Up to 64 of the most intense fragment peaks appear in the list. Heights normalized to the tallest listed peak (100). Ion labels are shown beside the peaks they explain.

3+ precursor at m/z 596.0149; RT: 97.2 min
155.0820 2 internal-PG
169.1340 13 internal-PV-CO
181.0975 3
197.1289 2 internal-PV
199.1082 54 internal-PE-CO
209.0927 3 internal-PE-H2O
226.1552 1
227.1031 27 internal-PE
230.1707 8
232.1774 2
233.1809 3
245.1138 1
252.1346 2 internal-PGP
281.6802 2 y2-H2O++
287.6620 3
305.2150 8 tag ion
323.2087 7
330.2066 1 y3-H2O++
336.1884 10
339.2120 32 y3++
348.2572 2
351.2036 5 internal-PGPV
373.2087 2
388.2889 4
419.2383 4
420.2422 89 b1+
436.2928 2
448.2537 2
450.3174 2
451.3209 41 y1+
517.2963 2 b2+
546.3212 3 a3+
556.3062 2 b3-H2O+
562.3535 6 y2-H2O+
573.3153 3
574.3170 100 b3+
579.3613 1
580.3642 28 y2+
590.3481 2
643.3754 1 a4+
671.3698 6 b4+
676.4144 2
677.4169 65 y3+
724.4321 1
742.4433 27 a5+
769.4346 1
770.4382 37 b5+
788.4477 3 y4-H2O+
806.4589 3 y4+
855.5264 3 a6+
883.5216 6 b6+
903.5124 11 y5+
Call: (tmtpro)-DPGPVIPEPEK(tmtpro)
Conf.: confident
Next best: n/a
Modifications: a TMTpro tag on the N-terminus and a TMTpro tag on K11 | Theoretical neutral mass: 1785.0169 Da | Explained intensity: 90% | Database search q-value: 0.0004 | From protein: Microtubule-associated protein 6 (Map6, Q63560) | Location: 769-779 | Residues the ladder does not order: none

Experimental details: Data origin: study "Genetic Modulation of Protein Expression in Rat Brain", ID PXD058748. In terms of species, the sample is from Rattus norvegicus. Conditions of this sample: material: whole brain. Proteolysis was carried out with trypsin. The fragmentation method was HCD, and the measurements were made on Orbitrap Fusion.